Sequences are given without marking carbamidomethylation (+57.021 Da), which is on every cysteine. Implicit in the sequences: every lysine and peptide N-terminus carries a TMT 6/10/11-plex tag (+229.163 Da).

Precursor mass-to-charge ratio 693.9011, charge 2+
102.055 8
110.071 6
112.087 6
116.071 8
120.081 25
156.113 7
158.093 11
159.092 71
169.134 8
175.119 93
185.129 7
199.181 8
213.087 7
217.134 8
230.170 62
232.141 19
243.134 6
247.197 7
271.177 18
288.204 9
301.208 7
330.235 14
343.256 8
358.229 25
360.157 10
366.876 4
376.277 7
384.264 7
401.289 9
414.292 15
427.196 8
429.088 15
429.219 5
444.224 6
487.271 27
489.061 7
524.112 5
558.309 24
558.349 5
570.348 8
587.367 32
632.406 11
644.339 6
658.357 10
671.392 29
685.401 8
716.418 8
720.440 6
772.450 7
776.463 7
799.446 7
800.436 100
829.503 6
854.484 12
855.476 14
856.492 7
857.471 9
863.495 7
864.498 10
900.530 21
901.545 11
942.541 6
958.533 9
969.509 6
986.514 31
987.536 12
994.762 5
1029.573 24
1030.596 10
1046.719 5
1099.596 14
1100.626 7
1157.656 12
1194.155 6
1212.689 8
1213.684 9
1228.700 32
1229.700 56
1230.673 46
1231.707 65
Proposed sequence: QEALEWLLR, 99%
Modifications: only the fixed ones; Formula: C61[13C]4H104N15[15N]O17; Theoretical neutral mass: 1385.7870 Da; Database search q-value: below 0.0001; Protein match: Xaa-Pro aminopeptidase 1 (Xpnpep1, O54975); Precursor neutral mass: 1385.788 Da; Stretches of unproven order: none
Assignments: {"102.055": "imm. E", "112.087": "imm. R-NH3", "158.093": "y1-NH3", "159.092": "imm. W", "175.119": "y1", "185.129": "int AL", "230.170": "tag ion", "243.134": "int LE", "271.177": "y2-NH3", "288.204": "y2", "330.235": "a1", "358.229": "b1", "384.264": "y3-NH3", "401.289": "y3", "487.271": "b2", "558.309": "b3", "587.367": "y4", "671.392": "b4", "800.436": "b5", "900.530": "y7", "986.514": "b6", "1029.573": "y8", "1099.596": "b7", "1212.689": "b8", "1213.684": "b8 isotope"}

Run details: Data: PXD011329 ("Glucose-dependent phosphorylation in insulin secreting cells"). In terms of species, the sample is from Rattus norvegicus. The protease here was trypsin. The instrument was LTQ Orbitrap Elite.